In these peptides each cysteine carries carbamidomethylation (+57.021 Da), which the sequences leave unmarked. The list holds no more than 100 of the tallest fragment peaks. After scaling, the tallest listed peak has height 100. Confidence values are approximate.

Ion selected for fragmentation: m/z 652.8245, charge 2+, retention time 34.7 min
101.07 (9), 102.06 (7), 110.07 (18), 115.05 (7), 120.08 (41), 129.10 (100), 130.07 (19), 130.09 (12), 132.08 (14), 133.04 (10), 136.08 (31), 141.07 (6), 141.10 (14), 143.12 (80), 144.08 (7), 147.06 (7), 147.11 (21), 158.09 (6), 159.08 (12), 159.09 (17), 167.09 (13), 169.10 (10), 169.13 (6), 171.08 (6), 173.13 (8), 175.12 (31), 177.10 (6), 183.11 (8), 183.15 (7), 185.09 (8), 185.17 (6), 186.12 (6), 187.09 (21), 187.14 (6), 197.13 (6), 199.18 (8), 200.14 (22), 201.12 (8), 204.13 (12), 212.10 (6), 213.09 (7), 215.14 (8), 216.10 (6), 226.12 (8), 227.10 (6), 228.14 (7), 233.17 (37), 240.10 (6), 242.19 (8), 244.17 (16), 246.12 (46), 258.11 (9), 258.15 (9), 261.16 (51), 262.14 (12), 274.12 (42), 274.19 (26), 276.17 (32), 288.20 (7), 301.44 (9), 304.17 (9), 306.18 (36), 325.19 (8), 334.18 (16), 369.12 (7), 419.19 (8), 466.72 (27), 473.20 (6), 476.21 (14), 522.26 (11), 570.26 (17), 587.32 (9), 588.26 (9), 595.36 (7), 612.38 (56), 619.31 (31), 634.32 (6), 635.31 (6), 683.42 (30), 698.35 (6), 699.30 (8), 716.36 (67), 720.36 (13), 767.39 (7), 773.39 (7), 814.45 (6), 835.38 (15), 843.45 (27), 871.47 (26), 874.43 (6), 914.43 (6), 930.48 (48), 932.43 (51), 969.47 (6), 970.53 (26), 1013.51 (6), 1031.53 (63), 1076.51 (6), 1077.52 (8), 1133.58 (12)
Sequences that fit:
- SWTSCAPLNIR (confidence 99%)
Molecular formula: C56H89N17O17S
Bond coverage: 7 of 10
Order not fixed by the main ion series: S1-W2, P7-N9
Identified fragments:
1031.53 y9
612.38 y5
930.48 y8
246.12 a2
274.12 b2
175.12 y1
683.42 y6
843.45 y7
159.09 immonium W
133.04 immonium C(cam)
325.19 int. PLN
288.20 y2
595.36 y5-NH3
158.09 y1-NH3

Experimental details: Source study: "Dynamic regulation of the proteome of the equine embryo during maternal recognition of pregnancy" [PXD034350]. The sample was sourced from Equus caballus. Recorded for this sample: material: embryo (conceptus). The digest was prepared with trypsin. Mass spectrometer: Q Exactive HF. Fragmentation method: HCD.